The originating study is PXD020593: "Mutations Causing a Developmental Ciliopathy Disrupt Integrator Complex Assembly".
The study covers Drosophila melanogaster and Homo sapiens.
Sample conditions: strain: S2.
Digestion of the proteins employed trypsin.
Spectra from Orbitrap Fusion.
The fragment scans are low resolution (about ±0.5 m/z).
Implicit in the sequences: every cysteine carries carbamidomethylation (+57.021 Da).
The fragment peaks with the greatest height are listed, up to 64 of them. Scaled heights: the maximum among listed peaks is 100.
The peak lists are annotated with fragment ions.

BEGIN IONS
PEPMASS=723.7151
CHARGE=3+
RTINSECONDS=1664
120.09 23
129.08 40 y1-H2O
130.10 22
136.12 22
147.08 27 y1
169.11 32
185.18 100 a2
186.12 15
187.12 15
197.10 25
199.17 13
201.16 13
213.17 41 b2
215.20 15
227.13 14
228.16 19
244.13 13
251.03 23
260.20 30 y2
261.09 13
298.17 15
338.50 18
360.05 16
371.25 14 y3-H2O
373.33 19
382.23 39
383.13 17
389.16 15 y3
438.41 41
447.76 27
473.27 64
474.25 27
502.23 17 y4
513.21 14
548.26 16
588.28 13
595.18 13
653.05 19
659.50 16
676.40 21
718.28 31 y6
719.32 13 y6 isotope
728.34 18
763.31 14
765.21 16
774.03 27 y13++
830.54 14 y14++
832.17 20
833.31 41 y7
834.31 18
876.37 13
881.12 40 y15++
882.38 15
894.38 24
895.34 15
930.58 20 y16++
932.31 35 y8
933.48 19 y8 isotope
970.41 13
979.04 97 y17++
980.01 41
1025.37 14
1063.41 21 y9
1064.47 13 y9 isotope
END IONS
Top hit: VIPVTLHQSMMVDTDLEIK, probability 0.99
Mods: none | Formula: C95H161N23O30S2 | Monoisotopic mass: 2168.1221 Da | Matched intensity: 42% | Bonds covered: 13 of 18 | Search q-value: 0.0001 | Protein match: Integrator complex subunit 11 (IntS11, Q9VAH9) | Protein's organism: Drosophila melanogaster | Measured neutral mass: 2168.123 Da